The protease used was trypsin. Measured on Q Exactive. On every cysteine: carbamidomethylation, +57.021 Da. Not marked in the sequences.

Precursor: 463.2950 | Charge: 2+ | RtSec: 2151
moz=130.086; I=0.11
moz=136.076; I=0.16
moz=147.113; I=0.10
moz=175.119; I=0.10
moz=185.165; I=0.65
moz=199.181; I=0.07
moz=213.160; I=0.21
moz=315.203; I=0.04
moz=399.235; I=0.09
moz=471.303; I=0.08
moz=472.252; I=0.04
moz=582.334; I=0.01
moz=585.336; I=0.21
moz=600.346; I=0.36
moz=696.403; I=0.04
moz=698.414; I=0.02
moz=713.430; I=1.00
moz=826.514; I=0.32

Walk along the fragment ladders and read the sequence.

The neutral mass of the precursor (m/z 463.2950, 2+) is 924.575 Da.

y ladder, read from the C-terminal end, beginning with water plus a proton (19.018):
y1 147.113: +128.095 = K
y3 315.203: +168.090 = tentatively A + P, order unknown
y4 471.303: +156.100 = R
y5 600.346: +129.043 = E
y6 713.430: +113.084 = L/I
y7 826.514: +113.084 = L/I
Between the last y ion and the whole peptide (MH+): 99.07 = V

These steps get as far as VLLER{168.090}K, leaving the gaps open. Each L may be isoleucine.

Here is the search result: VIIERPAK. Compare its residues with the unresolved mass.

PA weighs 168.090, for the gap of 168.090.
Total: 924.576 Da calculated, 924.575 Da from the precursor.

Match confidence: confident, 99%
Fragment matches: y1-NH3 130.086 | y1 147.113 | a2 185.165 | b2 213.160 | y3 315.203 | int(IER) 399.235 | y4 471.303 | y5-H2O 582.334 | y5 600.346 | y6-NH3 696.403 | y6 713.430 | y7 826.514